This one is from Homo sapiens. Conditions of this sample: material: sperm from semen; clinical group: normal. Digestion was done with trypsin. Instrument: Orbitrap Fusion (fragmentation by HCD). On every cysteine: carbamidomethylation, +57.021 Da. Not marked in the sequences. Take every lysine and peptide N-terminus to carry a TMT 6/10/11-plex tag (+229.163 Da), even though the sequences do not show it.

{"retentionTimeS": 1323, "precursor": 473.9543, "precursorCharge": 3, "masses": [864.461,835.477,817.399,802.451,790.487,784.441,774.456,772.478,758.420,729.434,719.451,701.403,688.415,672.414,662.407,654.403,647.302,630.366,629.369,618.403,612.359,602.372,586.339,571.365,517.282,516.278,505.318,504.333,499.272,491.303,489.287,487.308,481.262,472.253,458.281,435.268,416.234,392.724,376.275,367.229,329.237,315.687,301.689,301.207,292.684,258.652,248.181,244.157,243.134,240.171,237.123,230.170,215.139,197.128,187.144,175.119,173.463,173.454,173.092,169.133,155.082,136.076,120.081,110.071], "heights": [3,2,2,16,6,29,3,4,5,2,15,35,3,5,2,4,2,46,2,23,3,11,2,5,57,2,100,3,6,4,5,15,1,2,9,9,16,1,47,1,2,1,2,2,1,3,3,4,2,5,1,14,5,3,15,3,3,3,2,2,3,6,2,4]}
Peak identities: 376.275 (y1 +K); 505.318 (y2 +E); 618.403 (y3 +I); 719.451 (y4 +T); 790.487 (y5 +A); 301.207 (b1 +A); 416.234 (b2 +D); 517.282 (b3 +T); 630.366 (b4 +I); 701.403 (b5 +A); 802.451 (b6 +T); 487.308 (y2-H2O); 244.157 (y2-H2O(2+)); 772.478 (y5-H2O); 499.272 (b3-H2O); 612.359 (b4-H2O); 784.441 (b6-H2O); 489.287 (a3); 602.372 (a4); 774.456 (a6); 155.082 (internal-AT-H2O); 173.092 (internal-AT); 187.144 (internal-TI-CO); 197.128 (internal-TI-H2O); 215.139 (internal-TI); 243.134 (internal-IE); 230.170 (cleaved tag)
Suggested sequence: ADTIATIEK
Confidence: 0.99
Formula: C57[13C]8H112N12[15N]2O20
Precursor error: +1.7 ppm
Explained intensity: 81%
Protein: Ubiquitin carboxyl-terminal hydrolase 4 (USP4, Q13107)
Organism: Homo sapiens